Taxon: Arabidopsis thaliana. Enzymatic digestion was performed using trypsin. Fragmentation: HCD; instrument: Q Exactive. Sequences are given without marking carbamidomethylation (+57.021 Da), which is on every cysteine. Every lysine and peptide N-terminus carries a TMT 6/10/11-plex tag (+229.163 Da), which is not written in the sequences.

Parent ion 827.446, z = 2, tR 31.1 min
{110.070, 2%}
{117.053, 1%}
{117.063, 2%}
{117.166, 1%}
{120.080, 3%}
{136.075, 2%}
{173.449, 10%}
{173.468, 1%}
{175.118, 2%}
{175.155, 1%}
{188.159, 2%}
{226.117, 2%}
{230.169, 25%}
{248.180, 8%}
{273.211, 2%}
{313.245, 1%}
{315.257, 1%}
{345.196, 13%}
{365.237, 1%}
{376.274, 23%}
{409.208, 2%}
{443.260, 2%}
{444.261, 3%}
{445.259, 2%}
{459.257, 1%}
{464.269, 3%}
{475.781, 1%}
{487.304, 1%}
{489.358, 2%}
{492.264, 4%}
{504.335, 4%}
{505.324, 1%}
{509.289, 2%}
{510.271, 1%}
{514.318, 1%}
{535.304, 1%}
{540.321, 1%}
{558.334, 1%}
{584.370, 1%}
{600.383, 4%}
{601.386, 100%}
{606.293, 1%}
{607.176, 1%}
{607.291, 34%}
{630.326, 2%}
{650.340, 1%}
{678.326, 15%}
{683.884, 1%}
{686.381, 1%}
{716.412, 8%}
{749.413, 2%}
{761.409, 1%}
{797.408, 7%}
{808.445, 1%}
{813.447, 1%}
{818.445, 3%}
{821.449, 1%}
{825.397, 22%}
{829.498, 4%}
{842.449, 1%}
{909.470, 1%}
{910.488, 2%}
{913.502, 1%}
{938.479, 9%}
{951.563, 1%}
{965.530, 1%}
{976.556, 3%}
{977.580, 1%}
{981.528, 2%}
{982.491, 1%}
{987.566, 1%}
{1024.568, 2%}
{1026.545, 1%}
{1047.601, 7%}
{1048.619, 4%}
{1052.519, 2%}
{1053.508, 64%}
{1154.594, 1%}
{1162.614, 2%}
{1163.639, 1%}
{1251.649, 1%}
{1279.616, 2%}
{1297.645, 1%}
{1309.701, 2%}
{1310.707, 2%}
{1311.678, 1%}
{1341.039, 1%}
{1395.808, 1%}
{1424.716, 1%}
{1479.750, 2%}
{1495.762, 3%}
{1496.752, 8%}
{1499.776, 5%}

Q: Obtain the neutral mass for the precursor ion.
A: Applying (m/z − 1.00728) × 2 yields 1652.877 Da.

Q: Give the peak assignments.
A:
376.274 y1 +K
504.335 y2 +Q
601.386 y3 +P
716.412 y4 +D
829.498 y5 +I
976.556 y6 +F
1047.601 y7 +A
1309.701 y9 +FD
345.196 b1 +D
492.264 b2 +F
607.291 b3 +D
678.326 b4 +A
825.397 b5 +F
938.479 b6 +I
1053.508 b7 +D
487.304 y2-17
464.269 a2
910.488 a6
818.445 parent-18^2+
226.117 PQ internal
120.080 imm F
230.169 intact tag
1310.707 y9 isotope

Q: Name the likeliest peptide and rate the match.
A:
1. DFDAFIDPQK: 99%

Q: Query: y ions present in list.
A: y1, y2, y3, y4, y5, y6, y7 and y9.

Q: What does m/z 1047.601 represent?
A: mz=1047.601; ion=y7; description=the last 7 residues (AFIDPQK), charge 1+